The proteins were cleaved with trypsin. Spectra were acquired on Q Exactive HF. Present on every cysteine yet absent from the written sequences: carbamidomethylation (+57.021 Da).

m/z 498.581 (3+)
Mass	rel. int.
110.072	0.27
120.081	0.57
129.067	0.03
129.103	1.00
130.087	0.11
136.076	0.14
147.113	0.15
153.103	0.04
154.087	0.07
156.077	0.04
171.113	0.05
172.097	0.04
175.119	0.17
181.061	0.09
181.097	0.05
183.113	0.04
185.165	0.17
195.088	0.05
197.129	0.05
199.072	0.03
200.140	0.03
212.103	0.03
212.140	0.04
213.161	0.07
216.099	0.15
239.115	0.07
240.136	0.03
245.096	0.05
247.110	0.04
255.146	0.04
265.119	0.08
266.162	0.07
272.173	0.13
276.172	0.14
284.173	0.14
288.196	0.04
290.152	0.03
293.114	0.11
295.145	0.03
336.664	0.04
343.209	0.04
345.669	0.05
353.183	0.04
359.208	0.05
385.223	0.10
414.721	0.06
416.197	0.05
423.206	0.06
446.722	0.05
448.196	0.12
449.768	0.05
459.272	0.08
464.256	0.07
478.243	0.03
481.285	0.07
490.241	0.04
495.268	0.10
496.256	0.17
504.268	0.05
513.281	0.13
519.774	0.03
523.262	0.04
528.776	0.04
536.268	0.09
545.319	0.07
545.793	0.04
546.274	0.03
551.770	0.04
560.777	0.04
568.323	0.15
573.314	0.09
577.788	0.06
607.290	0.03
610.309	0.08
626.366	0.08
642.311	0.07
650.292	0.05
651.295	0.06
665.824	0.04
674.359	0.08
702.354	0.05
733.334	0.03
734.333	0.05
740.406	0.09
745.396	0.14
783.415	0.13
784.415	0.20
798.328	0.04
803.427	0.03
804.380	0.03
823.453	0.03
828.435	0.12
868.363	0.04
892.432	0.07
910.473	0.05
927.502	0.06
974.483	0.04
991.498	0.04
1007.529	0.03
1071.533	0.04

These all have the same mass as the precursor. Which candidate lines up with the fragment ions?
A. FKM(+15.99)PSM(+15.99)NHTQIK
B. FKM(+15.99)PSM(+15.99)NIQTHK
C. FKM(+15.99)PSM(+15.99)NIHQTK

B. Tally of matched b and y ions: 11 for A, 14 for B and 12 for C.

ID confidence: 99%
Explained peaks: {"110.072": "imm(H)", "120.081": "imm(F)", "129.103": "y1-H2O", "130.087": "y1-NH3", "147.113": "y1", "212.103": "b3 2+", "266.162": "y2-H2O", "276.172": "b2", "284.173": "y2", "295.145": "b5-H2O 2+", "359.208": "b3-CH4SO", "385.223": "y3", "423.206": "b3", "495.268": "y4-H2O", "496.256": "y4-NH3", "504.268": "y9-CH4SO 2+", "513.281": "y4", "536.268": "y9 2+", "607.290": "b5", "626.366": "y5", "740.406": "y6", "868.363": "b7", "910.473": "y8-CH4SO", "974.483": "y8", "1007.529": "y9-CH4SO", "1071.533": "y9"}